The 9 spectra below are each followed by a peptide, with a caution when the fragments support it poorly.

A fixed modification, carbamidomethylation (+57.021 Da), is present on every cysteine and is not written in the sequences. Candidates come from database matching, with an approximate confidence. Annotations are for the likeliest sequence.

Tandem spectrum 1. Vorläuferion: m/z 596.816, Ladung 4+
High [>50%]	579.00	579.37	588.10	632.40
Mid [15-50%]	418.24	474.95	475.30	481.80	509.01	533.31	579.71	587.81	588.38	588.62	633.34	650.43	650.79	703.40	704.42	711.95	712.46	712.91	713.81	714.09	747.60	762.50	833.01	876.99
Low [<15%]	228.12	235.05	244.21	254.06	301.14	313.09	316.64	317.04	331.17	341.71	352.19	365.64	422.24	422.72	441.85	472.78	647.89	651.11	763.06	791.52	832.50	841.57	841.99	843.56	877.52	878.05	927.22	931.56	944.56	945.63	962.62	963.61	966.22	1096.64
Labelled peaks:
y2: 244.21
y3: 331.17
y4: 418.24
y5: 533.31
y6: 632.40
y6++: 316.64
y7: 703.40
y7++: 352.19
y10++: 481.80
y19+++: 647.89
b2: 228.12
b6++: 341.71
b8++: 441.85
b13++: 711.95
b13+++: 475.30
b14++: 762.50
b14+++: 509.01
b16++: 841.57
b17++: 876.99
y10-H2O: 944.56
b16-H2O++: 832.50
y6 13C: 633.34
y10-H2O 13C: 945.63
Match: KVSETHTVRGEVVTGTAVDSSPK, very strong
Mods: none
Share of listed intensity explained: 37%
Residues the ladder does not order: K1-V2, S3-E4, T5-H6, T7-V8, R9-V13, G15-T16, P22-K23

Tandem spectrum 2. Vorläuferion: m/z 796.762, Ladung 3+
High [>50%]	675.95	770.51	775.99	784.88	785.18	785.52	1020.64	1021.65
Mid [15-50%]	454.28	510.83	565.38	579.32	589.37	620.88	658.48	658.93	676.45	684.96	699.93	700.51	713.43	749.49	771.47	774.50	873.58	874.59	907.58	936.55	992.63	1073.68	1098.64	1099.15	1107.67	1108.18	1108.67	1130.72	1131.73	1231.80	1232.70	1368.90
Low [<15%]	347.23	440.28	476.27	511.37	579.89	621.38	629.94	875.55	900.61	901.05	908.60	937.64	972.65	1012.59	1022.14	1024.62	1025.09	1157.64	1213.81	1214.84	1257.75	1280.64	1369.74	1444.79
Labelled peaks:
y3: 347.23
y4: 476.27
y5: 589.37
y7: 774.50
y8: 873.58
y9: 972.65
y10: 1073.68
y11: 1130.72
y12: 1231.80
y13: 1368.90
y13++: 684.96
y20++: 1024.62
b8: 770.51
b9: 907.58
b10: 1020.64
b10++: 510.83
b11: 1157.64
b11++: 579.32
b12++: 629.94
b13++: 658.48
b18++: 900.61
b22++: 1107.67
y12-H2O: 1213.81
b12-H2O++: 620.88
b14-H2O++: 699.93
b15-H2O++: 749.49
b22-H2O++: 1098.64
a10: 992.63
b9++ or b4: 454.28
b8 13C: 771.47
y8 13C: 874.59
b9 13C: 908.60
y11 13C: 1131.73
y12-H2O 13C: 1214.84
y12 13C: 1232.70
y13 13C: 1369.74
Match: ALRLSGGDHLHTGTVVGKLEGDR, very strong
Mods: none
Share of listed intensity explained: 56%
Residues the ladder does not order: A1-R3, L4-D8, G17-K18, G21-D22

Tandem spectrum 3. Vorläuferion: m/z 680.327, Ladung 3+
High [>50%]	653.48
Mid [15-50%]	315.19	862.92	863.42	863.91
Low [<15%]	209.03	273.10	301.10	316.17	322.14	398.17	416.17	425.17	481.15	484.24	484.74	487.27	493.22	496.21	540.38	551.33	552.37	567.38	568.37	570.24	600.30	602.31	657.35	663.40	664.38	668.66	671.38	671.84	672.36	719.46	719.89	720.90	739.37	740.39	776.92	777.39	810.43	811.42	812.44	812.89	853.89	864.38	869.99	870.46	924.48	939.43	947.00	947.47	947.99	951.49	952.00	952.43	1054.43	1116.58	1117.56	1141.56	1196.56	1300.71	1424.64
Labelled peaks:
y3: 315.19
y5: 487.27
y6: 602.31
y7: 739.37
y8: 810.43
y10: 1054.43
y11: 1141.56
y17++: 869.99
y18++: 951.49
b2: 301.10
b3: 416.17
b5: 600.30
b6: 657.35
b9++: 493.22
b10: 1116.58
b12: 1300.71
b13++: 719.46
b14++: 776.92
b16++: 862.92
b18++: 947.00
b3-H2O: 398.17
b9-H2O++: 484.24
b16-H2O++: 853.89
a2: 273.10
y7 13C: 740.39
y8 13C: 811.42
Match: HYDLAGLQSMLAHDGDPAK, very strong
Mods: none
Share of listed intensity explained: 35%
Residues the ladder does not order: L4-A5, L7-Q8, G15-D16, P17-A18

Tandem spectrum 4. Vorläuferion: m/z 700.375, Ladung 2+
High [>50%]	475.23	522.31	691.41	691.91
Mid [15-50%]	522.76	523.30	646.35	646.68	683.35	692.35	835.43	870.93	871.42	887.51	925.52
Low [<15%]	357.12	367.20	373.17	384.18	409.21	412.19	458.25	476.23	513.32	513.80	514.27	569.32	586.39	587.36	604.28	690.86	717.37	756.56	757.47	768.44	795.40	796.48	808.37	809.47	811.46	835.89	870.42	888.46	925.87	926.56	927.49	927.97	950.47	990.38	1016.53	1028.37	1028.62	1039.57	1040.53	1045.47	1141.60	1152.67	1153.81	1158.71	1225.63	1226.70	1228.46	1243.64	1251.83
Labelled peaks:
y4: 475.23
y5: 604.28
y6: 717.37
y8: 887.51
y9++: 522.31
y10: 1158.71
b4: 357.12
b5: 513.32
b7: 683.35
b8: 796.48
b9: 925.52
b11: 1039.57
b12: 1225.63
y4-NH3: 458.25
y5-NH3: 587.36
y8-NH3: 870.42
y10-NH3: 1141.60
a8: 768.44
precursor-H2O++: 691.41
y4 13C: 476.23
y8 13C: 888.46
b11 13C: 1040.53
b12 13C: 1226.70
Match: VAADRGLLEGGWR, very strong
Mods: none
Share of listed intensity explained: 51%
Residues the ladder does not order: V1-A3, G6-L7

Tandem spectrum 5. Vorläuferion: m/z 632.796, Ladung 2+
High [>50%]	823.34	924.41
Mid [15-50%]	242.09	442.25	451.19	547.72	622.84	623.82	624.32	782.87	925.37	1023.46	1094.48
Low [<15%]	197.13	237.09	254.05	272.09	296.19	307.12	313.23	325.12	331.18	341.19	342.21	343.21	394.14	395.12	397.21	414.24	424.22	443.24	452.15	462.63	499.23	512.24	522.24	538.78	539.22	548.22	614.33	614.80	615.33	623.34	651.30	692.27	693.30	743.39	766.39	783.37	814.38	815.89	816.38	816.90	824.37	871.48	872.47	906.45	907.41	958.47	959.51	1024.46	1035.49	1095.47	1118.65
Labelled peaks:
y2: 307.12
y3: 394.14
y4: 451.19
y5: 522.24
y6: 651.30
y7: 766.39
y8: 823.34
y9: 924.41
y9++: 462.63
y10: 1023.46
y10++: 512.24
y11: 1094.48
y11++: 547.72
b3: 242.09
b4: 341.19
b5: 442.25
b6: 499.23
b7: 614.33
b8: 743.39
b9: 814.38
b10: 871.48
b11: 958.47
y9-H2O: 906.45
y11-H2O++: 538.78
b5-H2O: 424.22
a4: 313.23
a5: 414.24
precursor-H2O++: 623.82
y3 13C: 395.12
b5 13C: 443.24
y4 13C: 452.15
y8 13C: 824.37
b10 13C: 872.47
y9 13C: 925.37
b11 13C: 959.51
y10 13C: 1024.46
y11 13C: 1095.47
Match: AVAVTGDEAGSCK, very strong
Mods: only the fixed ones
Share of listed intensity explained: 74%
Residues the ladder does not order: A1-V2, C12-K13

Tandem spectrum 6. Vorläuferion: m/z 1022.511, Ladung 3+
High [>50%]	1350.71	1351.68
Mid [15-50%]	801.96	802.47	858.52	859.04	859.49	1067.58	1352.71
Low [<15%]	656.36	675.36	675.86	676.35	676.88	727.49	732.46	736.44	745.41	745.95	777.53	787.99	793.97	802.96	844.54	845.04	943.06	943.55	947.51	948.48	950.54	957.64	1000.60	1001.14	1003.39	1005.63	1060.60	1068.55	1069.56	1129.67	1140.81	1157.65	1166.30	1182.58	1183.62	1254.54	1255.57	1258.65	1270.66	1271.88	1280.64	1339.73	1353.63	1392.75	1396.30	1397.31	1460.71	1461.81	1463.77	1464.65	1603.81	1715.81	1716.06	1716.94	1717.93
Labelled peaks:
y9: 1067.58
y10: 1182.58
y12: 1350.71
y12++: 675.86
y13: 1463.77
y13++: 732.46
b7: 947.51
b9: 1157.65
b12++: 736.44
b13++: 801.96
b14: 1716.06
b14++: 858.52
a9: 1129.67
y9 13C: 1068.55
y10 13C: 1183.62
y12 13C: 1351.68
y13 13C: 1464.65
Match: GFRFYYLPILSNMIPADPEMSAYIEK, strong
Mods: none
Share of listed intensity explained: 51%
Residues the ladder does not order: G1-L7, P8-I9, L10-N12, P15-A16, P18-K26

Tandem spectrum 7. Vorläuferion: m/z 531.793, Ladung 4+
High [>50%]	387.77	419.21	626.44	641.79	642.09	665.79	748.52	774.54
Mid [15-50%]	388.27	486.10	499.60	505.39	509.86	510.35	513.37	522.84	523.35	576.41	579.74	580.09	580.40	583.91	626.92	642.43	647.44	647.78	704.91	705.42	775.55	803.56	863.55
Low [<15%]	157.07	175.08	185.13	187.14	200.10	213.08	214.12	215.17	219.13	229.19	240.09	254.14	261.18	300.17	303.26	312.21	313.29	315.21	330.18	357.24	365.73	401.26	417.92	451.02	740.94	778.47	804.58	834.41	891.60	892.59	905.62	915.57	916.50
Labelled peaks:
y7: 774.54
y7++: 387.77
y18+++: 647.44
b2: 185.13
b12++: 626.44
y3-NH3: 300.17
y4-NH3: 401.26
a2: 157.07
a3: 254.14
y7 13C: 775.55
Match: IAPGVVERQSVDVPMQTGIK, weak

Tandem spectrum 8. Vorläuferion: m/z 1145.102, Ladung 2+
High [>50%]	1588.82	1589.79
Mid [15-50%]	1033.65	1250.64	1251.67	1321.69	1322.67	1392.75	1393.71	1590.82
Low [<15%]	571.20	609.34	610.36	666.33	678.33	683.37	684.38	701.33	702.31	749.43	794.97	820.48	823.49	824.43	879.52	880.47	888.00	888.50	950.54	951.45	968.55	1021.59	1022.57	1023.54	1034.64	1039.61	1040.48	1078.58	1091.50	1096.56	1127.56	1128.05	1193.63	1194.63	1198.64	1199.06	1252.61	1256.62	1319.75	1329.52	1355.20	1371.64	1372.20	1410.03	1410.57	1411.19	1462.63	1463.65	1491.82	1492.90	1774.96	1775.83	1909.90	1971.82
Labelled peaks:
y5: 609.34
y7: 823.49
y9: 1033.65
y10: 1193.63
y11: 1250.64
y12: 1321.69
y13: 1392.75
y14: 1491.82
y15: 1588.82
y15++: 794.97
y16: 1774.96
y16++: 888.00
b6: 701.33
b9: 968.55
b10: 1039.61
b11: 1096.56
b12: 1256.62
b6-H2O: 683.37
b8-H2O: 879.52
b9-H2O: 950.54
b10-H2O: 1021.59
b11-H2O: 1078.58
b6 13C: 702.31
y7 13C: 824.43
y9 13C: 1034.64
b10 13C: 1040.48
y10 13C: 1194.63
y11 13C: 1251.67
y12 13C: 1322.67
y13 13C: 1393.71
y14 13C: 1492.90
y15 13C: 1589.79
y16 13C: 1775.83
Match: LINSSWPVAAGCPLTLDIFSK, very strong
Mods: only the fixed ones
Share of listed intensity explained: 77%
Residues the ladder does not order: L1-S5, P13-L14, T15-L16, D17-K21

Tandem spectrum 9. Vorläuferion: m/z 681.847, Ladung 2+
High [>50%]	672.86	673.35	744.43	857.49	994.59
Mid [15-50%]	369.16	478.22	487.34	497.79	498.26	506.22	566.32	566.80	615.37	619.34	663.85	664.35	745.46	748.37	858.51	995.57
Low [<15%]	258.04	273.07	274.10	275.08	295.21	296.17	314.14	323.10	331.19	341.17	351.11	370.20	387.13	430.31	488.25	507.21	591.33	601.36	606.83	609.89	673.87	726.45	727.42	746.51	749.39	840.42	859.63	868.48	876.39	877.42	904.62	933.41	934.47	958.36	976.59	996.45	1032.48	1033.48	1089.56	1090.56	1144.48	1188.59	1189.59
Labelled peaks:
y2: 274.10
y3: 331.19
y4: 430.31
y5: 487.34
y6: 615.37
y7: 744.43
y8: 857.49
y9: 994.59
y9++: 497.79
y10++: 566.32
y11++: 609.89
b4: 369.16
b5: 506.22
b6: 619.34
b7: 748.37
b8: 876.39
b9: 933.41
b10: 1032.48
b11: 1089.56
b12: 1188.59
y3-NH3: 314.14
y7-H2O: 726.45
y8-NH3: 840.42
y9-H2O: 976.59
b4-H2O: 351.11
a4: 341.17
a5: 478.22
a6: 591.33
precursor-H2O++: 672.86
b4 13C: 370.20
b5 13C: 507.21
y7 13C: 745.46
b7 13C: 749.39
y8 13C: 858.51
b8 13C: 877.42
b9 13C: 934.47
y9 13C: 995.57
b10 13C: 1033.48
b12 13C: 1189.59
Match: SGSHHIEQGVGVR, very strong
Mods: none
Share of listed intensity explained: 76%
Residues the ladder does not order: S1-G2

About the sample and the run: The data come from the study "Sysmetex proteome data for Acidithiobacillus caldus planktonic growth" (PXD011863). Taxon: Acidithiobacillus caldus. Part of a biomining project studying planktonic and mineral-attached (biofilm) cells of acidophilic bacteria during chalcopyrite bioleaching, alone or in combinations and inoculation orders. This dataset holds proteomes of planktonic Acidithiobacillus caldus cells. The digesting enzyme was trypsin. Tandem mass spectra were obtained on LTQ Orbitrap Elite. Expect fragment mass errors of up to 0.5 m/z.